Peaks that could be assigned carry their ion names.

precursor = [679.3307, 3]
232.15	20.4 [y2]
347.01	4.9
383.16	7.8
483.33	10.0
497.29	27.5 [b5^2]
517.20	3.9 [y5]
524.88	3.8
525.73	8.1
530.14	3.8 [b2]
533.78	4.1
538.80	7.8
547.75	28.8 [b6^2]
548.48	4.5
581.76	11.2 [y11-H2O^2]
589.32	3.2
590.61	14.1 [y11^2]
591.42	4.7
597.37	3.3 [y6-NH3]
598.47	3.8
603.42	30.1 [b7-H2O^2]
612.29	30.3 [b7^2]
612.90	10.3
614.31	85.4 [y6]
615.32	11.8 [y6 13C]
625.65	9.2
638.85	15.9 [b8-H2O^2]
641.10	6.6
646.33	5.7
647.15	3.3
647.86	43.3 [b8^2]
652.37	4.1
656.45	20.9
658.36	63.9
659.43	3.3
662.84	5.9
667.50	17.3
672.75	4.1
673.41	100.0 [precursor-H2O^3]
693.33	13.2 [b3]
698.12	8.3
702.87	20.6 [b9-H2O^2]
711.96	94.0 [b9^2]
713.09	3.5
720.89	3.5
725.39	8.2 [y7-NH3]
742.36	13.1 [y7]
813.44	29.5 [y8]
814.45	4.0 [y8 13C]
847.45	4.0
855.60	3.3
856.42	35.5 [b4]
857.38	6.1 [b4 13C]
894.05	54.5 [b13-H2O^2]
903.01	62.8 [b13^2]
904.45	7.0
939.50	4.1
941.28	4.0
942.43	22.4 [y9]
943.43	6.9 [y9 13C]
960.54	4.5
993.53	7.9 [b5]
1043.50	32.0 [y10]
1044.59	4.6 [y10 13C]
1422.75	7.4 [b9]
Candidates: {"[TMT6plex]-NWYYHTEAQPGLDGR": "almost certain, 99%"}
Calculated mass: 2034.9751 Da; Matched intensity: 77%; Backbone bonds with an ion: 10 of 14; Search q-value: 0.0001; Source protein: Choline dehydrogenase, mitochondrial (Chdh, Q6UPE0); Protein's organism: Rattus norvegicus; Precursor neutral mass: 2034.970 Da; Cleavage: one end was not made by the enzyme; Order not shown by the fragments: N1-W2, G11-D13, G14-R15

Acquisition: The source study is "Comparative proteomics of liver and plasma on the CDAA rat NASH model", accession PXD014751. The sample was taken from Rattus norvegicus. Sample details: strain: Han Wistar (RjHan:WI); time: 12 weeks on diet; diet: CDAA and CSAA animals mixed in one TMT plex. Enzyme: trypsin. Precursors were fragmented using CID; instrument: Orbitrap Fusion Lumos. Fragment masses are of low resolution, good to about 0.5 m/z.